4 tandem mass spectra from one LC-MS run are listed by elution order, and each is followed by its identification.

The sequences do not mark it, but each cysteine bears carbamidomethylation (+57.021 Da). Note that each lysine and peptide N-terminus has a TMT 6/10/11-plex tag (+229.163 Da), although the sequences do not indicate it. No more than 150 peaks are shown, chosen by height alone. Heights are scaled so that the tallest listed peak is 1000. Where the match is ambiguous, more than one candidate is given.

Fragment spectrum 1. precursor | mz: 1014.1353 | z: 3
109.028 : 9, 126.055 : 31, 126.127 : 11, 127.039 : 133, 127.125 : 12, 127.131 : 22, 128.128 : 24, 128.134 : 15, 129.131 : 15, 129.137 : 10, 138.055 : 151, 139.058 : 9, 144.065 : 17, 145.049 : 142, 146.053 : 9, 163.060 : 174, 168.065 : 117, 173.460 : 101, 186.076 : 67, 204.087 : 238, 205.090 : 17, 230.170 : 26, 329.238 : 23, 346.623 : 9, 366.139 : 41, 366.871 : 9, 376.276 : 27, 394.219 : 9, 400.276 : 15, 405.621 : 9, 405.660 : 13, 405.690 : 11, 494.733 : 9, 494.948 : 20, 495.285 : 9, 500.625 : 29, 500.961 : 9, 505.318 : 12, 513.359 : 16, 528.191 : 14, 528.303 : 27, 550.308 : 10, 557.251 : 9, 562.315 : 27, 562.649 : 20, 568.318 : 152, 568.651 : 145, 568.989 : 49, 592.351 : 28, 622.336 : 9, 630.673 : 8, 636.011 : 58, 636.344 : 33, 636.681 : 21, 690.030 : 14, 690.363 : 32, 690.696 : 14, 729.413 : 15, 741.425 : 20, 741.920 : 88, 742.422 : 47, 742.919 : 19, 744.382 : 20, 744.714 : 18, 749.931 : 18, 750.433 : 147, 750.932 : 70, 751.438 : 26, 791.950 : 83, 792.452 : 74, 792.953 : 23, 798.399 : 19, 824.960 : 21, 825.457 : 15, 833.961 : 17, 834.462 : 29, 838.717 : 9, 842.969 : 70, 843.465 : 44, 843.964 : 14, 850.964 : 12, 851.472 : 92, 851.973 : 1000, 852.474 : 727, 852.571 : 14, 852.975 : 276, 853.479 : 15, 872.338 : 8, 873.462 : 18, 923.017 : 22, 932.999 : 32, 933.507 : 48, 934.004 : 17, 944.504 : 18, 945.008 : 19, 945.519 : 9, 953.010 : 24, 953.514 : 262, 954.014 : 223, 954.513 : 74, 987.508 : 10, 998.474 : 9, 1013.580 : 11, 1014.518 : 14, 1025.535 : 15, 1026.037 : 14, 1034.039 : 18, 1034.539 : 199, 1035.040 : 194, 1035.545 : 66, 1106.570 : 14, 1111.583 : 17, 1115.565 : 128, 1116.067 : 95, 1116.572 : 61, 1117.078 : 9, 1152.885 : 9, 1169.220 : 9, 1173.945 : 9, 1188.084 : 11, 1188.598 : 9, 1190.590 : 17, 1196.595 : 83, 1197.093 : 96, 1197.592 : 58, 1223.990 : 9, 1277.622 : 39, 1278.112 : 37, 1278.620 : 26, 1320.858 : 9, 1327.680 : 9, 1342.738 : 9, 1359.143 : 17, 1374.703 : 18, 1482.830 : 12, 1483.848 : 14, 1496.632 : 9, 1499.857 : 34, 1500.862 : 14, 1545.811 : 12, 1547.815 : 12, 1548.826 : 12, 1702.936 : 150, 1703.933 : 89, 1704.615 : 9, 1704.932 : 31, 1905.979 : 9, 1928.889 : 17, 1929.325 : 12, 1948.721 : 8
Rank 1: VALN(+1540.53)GSHSEK [0.90]
What each peak is: 851.973 is Y1++ | 852.474 is Y1++ isotope | 852.975 is Y1++ 2nd isotope | 953.514 is Y2++ | 204.087 is HexNAc oxonium | 954.014 is Y2++ isotope | 1034.539 is Y3++ | 1035.040 is Y3++ isotope | 568.318 is Y1+++ | 138.055 is HexNAc fragment oxonium | 1702.936 is Y1 | 750.433 is Y0++ | 568.651 is Y1+++ isotope | 1115.565 is Y4++ | 168.065 is HexNAc-2H2O oxonium | 1197.093 is Y5++ isotope | 1116.067 is Y4++ isotope | 1703.933 is Y1 isotope | 1196.595 is Y5++ | 954.513 is Y2++ 2nd isotope | 750.932 is Y0++ isotope | 186.076 is HexNAc-H2O oxonium | 1035.545 is Y3++ 2nd isotope | 1116.572 is Y4++ 2nd isotope | 1197.592 is Y5++ 2nd isotope | 636.011 is Y2+++ | 568.989 is Y1+++ 2nd isotope | 366.139 is HexHexNAc oxonium | 1499.857 is Y0 | 636.344 is Y2+++ isotope | 690.363 is Y3+++ isotope | 1704.932 is Y1 2nd isotope | 500.625 is Y0+++ | 592.351 is y3 | 376.276 is y1 | 751.438 is Y0++ 2nd isotope | 230.170 is whole tag | 128.128 is tag reporter | 329.238 is b1 | 127.131 is tag reporter | 636.681 is Y2+++ 2nd isotope | 873.462 is y6 | 144.065 is HexNAc fragment oxonium | 205.090 is HexNAc oxonium isotope | 513.359 is b3 | 128.134 is tag reporter | 729.413 is y4 | 853.479 is Y1++ 3rd isotope | 129.131 is tag reporter | 400.276 is b2 | 528.191 is Hex2HexNAc oxonium | 690.696 is Y3+++ 2nd isotope | 690.030 is Y3+++ | 1500.862 is Y0 isotope | 1106.570 is b9-H2O | 127.125 is tag reporter | 505.318 is y2 | 126.127 is tag reporter | 129.137 is tag reporter | 987.508 is y7 | 500.961 is Y0+++ isotope | 1117.078 is Y4++ 3rd isotope | 139.058 is HexNAc fragment oxonium isotope

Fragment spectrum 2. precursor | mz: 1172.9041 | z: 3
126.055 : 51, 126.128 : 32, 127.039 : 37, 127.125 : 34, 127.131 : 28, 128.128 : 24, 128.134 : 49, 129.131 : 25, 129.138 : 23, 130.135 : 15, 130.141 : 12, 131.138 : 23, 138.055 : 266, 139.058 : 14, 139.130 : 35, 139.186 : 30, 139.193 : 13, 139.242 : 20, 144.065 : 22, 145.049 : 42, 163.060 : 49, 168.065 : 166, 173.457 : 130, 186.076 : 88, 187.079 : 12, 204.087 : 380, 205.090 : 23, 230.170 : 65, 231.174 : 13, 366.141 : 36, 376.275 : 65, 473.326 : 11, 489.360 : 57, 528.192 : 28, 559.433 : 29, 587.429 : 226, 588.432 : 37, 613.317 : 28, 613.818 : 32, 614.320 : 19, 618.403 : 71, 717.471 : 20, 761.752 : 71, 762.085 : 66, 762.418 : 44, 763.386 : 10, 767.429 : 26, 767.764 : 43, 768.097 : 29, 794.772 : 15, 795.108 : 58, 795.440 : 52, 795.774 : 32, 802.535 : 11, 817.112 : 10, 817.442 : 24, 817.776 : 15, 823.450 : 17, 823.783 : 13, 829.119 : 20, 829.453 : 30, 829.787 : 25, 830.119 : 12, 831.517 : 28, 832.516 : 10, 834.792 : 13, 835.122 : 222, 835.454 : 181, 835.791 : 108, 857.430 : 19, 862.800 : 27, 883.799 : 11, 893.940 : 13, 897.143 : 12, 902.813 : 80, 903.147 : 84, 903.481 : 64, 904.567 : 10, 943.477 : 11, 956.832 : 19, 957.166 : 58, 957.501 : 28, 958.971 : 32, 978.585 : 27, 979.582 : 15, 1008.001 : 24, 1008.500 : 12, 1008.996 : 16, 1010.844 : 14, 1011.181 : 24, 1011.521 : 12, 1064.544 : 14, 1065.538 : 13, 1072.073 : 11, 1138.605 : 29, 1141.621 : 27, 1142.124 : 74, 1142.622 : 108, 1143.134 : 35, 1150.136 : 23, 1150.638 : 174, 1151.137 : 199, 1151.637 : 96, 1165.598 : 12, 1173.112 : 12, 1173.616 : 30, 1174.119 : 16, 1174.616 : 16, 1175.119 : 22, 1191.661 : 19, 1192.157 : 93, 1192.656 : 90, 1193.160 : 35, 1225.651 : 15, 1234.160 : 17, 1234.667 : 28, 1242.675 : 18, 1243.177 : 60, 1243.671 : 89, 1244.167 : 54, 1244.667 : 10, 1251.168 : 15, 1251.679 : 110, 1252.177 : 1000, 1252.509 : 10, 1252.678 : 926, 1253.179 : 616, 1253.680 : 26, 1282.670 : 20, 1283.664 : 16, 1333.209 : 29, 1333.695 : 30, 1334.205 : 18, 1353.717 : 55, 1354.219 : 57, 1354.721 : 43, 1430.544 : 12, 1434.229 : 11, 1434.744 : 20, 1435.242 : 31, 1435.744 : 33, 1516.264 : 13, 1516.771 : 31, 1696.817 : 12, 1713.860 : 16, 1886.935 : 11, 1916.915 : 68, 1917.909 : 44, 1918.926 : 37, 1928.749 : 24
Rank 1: KPGYN(+1216.42)GSCFNVEIK [0.90]
What each peak is: 1252.177 is Y1++ | 1252.678 is Y1++ isotope | 1253.179 is Y1++ 2nd isotope | 204.087 is HexNAc oxonium | 138.055 is HexNAc fragment oxonium | 587.429 is b1 | 835.122 is Y1+++ | 1151.137 is Y0++ isotope | 835.454 is Y1+++ isotope | 1150.638 is Y0++ | 168.065 is HexNAc-2H2O oxonium | 835.791 is Y1+++ 2nd isotope | 1151.637 is Y0++ 2nd isotope | 186.076 is HexNAc-H2O oxonium | 903.147 is Y2+++ isotope | 902.813 is Y2+++ | 618.403 is y3 | 230.170 is whole tag | 376.275 is y1 | 903.481 is Y2+++ 2nd isotope | 957.166 is Y3+++ isotope | 1354.219 is Y2++ isotope | 489.360 is y2 | 1353.717 is Y2++ | 128.134 is tag reporter | 1354.721 is Y2++ 2nd isotope | 767.764 is Y0+++ isotope | 588.432 is b1 isotope | 366.141 is HexHexNAc oxonium | 127.125 is tag reporter | 126.128 is tag reporter | 1138.605 is y7 | 559.433 is a1 | 768.097 is Y0+++ 2nd isotope | 831.517 is y5 | 957.501 is Y3+++ 2nd isotope | 127.131 is tag reporter | 528.192 is Hex2HexNAc oxonium | 978.585 is y6 | 767.429 is Y0+++ | 1253.680 is Y1++ 3rd isotope | 129.131 is tag reporter | 128.128 is tag reporter | 1011.181 is Y4+++ isotope | 129.138 is tag reporter | 205.090 is HexNAc oxonium isotope | 131.138 is tag reporter | 144.065 is HexNAc fragment oxonium | 717.471 is y4 | 1282.670 is y9 | 857.430 is y13++ | 956.832 is Y3+++ | 1283.664 is y9 isotope | 1713.860 is y13 | 1225.651 is y8 | 130.135 is tag reporter | 979.582 is y6 isotope | 1010.844 is Y4+++ | 139.058 is HexNAc fragment oxonium isotope | 231.174 is whole tag isotope | 130.141 is tag reporter | 187.079 is HexNAc-H2O oxonium isotope | 1011.521 is Y4+++ 2nd isotope | 1696.817 is y13-NH3 | 904.567 is b4 | 832.516 is y5 isotope

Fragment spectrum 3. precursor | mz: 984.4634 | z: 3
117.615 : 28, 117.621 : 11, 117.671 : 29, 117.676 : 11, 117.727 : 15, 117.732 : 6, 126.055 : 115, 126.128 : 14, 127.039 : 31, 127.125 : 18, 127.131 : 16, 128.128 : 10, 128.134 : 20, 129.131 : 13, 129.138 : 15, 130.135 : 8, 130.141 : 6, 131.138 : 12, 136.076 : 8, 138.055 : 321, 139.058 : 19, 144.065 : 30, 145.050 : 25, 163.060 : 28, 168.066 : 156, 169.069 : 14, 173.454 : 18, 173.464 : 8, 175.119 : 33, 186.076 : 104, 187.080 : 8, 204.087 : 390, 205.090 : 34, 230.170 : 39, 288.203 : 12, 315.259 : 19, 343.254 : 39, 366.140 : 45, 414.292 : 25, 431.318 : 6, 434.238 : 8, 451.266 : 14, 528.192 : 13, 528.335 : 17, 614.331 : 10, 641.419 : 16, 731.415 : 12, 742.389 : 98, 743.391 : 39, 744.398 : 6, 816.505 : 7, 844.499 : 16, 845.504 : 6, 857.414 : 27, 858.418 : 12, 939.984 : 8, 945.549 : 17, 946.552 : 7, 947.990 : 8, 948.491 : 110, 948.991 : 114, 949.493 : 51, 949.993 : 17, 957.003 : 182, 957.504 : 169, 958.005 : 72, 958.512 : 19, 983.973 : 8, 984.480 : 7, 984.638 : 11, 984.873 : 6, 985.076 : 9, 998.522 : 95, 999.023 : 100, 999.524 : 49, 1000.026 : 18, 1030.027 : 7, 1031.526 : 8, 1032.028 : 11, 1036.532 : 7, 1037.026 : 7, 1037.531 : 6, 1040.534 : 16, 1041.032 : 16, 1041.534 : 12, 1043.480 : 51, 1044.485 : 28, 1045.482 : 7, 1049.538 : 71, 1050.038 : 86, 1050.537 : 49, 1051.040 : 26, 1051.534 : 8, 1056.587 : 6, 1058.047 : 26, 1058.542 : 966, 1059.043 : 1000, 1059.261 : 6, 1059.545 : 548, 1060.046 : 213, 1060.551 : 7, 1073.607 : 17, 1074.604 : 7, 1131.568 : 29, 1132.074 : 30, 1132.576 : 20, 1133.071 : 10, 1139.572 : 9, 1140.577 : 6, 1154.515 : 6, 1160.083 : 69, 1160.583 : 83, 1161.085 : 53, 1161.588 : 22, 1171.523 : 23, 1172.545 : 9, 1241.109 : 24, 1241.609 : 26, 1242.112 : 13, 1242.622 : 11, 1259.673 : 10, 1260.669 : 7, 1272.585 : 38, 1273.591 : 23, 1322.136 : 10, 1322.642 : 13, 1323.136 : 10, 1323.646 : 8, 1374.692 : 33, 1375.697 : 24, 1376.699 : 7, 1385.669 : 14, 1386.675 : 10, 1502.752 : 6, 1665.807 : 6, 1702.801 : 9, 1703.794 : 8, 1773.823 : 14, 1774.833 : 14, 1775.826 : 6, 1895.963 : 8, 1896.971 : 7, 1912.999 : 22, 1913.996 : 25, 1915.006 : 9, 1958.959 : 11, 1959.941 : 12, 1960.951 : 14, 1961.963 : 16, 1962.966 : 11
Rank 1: LAN(+1038.38)LTQGEDQYYLR [0.90]
What each peak is: 1059.043 is Y1++ isotope | 1058.542 is Y1++ | 1059.545 is Y1++ 2nd isotope | 204.087 is HexNAc oxonium | 138.055 is HexNAc fragment oxonium | 1060.046 is Y1++ 3rd isotope | 957.003 is Y0++ | 957.504 is Y0++ isotope | 168.066 is HexNAc-2H2O oxonium | 186.076 is HexNAc-H2O oxonium | 742.389 is y5 | 1160.583 is Y2++ isotope | 958.005 is Y0++ 2nd isotope | 1160.083 is Y2++ | 1161.085 is Y2++ 2nd isotope | 1043.480 is y8 | 366.140 is HexHexNAc oxonium | 230.170 is whole tag | 743.391 is y5 isotope | 343.254 is b1 | 1272.585 is y10 | 205.090 is HexNAc oxonium isotope | 175.119 is y1 | 144.065 is HexNAc fragment oxonium | 1132.074 is Y1+Fuc++ isotope | 1131.568 is Y1+Fuc++ | 1044.485 is y8 isotope | 857.414 is y6 | 1241.609 is Y3++ isotope | 414.292 is b2 | 1913.996 is Y0 isotope | 1241.109 is Y3++ | 1273.591 is y10 isotope | 1912.999 is Y0 | 1161.588 is Y2++ 3rd isotope | 1132.576 is Y1+Fuc++ 2nd isotope | 128.134 is tag reporter | 958.512 is Y0++ 3rd isotope | 139.058 is HexNAc fragment oxonium isotope | 315.259 is a1 | 127.125 is tag reporter | 528.335 is b3 | 127.131 is tag reporter | 641.419 is b4 | 129.138 is tag reporter | 1385.669 is y11 | 451.266 is y3 | 126.128 is tag reporter | 169.069 is HexNAc-2H2O oxonium isotope | 528.192 is Hex2HexNAc oxonium | 1242.112 is Y3++ 2nd isotope | 1322.642 is Y4++ isotope | 129.131 is tag reporter | 288.203 is y2 | 858.418 is y6 isotope | 131.138 is tag reporter | 1242.622 is Y3++ 3rd isotope | 1386.675 is y11 isotope | 128.128 is tag reporter | 1322.136 is Y4++ | 614.331 is y4 | 1323.136 is Y4++ 2nd isotope | 1133.071 is Y1+Fuc++ 3rd isotope | 1915.006 is Y0 2nd isotope | 130.135 is tag reporter | 1323.646 is Y4++ 3rd isotope | 187.080 is HexNAc-H2O oxonium isotope | 1045.482 is y8 2nd isotope | 744.398 is y5 2nd isotope | 130.141 is tag reporter

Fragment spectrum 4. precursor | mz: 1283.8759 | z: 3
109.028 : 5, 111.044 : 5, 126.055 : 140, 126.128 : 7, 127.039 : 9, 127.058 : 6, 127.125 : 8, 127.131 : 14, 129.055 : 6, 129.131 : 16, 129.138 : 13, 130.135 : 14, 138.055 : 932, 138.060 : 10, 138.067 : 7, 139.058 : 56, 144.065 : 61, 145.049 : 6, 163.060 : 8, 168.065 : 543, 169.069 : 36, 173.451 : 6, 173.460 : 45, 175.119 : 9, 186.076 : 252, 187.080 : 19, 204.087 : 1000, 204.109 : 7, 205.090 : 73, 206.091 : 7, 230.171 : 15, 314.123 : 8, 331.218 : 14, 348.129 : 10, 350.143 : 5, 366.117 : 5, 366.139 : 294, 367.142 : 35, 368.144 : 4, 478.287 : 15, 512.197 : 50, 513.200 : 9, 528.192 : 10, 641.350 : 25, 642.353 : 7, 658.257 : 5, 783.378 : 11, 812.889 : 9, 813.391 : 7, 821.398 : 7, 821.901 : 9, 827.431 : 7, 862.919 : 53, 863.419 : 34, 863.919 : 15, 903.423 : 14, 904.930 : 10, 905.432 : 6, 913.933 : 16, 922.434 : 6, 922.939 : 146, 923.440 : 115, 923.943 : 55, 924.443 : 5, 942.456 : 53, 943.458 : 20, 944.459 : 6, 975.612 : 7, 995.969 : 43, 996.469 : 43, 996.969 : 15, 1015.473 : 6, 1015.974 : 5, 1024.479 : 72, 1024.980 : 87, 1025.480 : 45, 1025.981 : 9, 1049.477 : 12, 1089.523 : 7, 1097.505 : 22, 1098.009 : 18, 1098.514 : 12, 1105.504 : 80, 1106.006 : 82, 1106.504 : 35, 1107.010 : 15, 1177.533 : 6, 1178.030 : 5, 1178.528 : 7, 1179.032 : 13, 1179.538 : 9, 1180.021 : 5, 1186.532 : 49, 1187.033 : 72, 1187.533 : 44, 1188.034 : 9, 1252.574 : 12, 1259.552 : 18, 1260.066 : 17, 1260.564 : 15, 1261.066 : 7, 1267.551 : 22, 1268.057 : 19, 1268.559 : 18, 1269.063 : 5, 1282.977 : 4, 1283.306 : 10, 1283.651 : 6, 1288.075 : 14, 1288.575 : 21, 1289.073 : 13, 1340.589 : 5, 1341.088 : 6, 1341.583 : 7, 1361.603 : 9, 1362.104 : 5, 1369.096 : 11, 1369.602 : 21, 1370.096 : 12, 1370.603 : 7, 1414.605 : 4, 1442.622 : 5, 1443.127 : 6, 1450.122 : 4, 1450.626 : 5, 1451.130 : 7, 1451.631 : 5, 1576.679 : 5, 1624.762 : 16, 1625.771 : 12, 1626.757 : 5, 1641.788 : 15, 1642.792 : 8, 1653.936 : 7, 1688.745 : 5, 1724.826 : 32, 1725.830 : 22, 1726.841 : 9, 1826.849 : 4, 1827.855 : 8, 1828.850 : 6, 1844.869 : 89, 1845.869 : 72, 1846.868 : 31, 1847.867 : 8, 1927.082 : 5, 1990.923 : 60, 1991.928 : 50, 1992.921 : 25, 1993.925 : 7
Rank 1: TFYWDFYTNR carrying about 2206 Da of N-glycan of unsettled composition, taking the precursor as the M+2 isotope peak [0.90]
What each peak is: 204.087 is HexNAc oxonium | 138.055 is HexNAc fragment oxonium | 168.065 is HexNAc-2H2O oxonium | 366.139 is HexHexNAc oxonium | 186.076 is HexNAc-H2O oxonium | 922.939 is Y1++ | 923.440 is Y1++ isotope | 1844.869 is Y1 | 1024.980 is Y2++ isotope | 1106.006 is Y3++ isotope | 1105.504 is Y3++ | 205.090 is HexNAc oxonium isotope | 1024.479 is Y2++ | 1187.033 is Y4++ isotope | 1845.869 is Y1 isotope | 144.065 is HexNAc fragment oxonium | 1990.923 is Y1+Fuc | 139.058 is HexNAc fragment oxonium isotope | 923.943 is Y1++ 2nd isotope | 942.456 is b5 | 512.197 is HexHexNAcFuc oxonium | 1991.928 is Y1+Fuc isotope | 1186.532 is Y4++ | 1025.480 is Y2++ 2nd isotope | 1187.533 is Y4++ 2nd isotope | 995.969 is Y1+Fuc++ | 996.469 is Y1+Fuc++ isotope | 169.069 is HexNAc-2H2O oxonium isotope | 1106.504 is Y3++ 2nd isotope | 367.142 is HexHexNAc oxonium isotope | 1846.868 is Y1 2nd isotope | 641.350 is b3 | 1992.921 is Y1+Fuc 2nd isotope | 1267.551 is Y5++ | 1097.505 is Y2+Fuc++ | 943.458 is b5 isotope | 1268.057 is Y5++ isotope | 187.080 is HexNAc-H2O oxonium isotope | 1098.009 is Y2+Fuc++ isotope | 1268.559 is Y5++ 2nd isotope | 129.131 is tag reporter | 1641.788 is Y0 | 996.969 is Y1+Fuc++ 2nd isotope | 478.287 is b2 | 230.171 is whole tag | 1107.010 is Y3++ 3rd isotope | 130.135 is tag reporter | 331.218 is b1 | 127.131 is tag reporter | 129.138 is tag reporter | 1098.514 is Y2+Fuc++ 2nd isotope | 513.200 is HexHexNAcFuc oxonium isotope | 1188.034 is Y4++ 3rd isotope | 1025.981 is Y2++ 3rd isotope | 1847.867 is Y1 3rd isotope | 127.125 is tag reporter | 1642.792 is Y0 isotope | 642.353 is b3 isotope | 126.128 is tag reporter | 206.091 is HexNAc oxonium 2nd isotope | 1993.925 is Y1+Fuc 3rd isotope | 944.459 is b5 2nd isotope | 1269.063 is Y5++ 3rd isotope | 924.443 is Y1++ 3rd isotope | 368.144 is HexHexNAc oxonium 2nd isotope

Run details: Sample source (organism): Homo sapiens. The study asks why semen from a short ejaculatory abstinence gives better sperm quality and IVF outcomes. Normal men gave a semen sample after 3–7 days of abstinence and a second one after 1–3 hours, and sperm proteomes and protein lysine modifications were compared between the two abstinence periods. Conditions of this sample: material: sperm from semen; clinical group: normal. Proteolysis: trypsin. Which instrument and fragmentation? Orbitrap Fusion and HCD.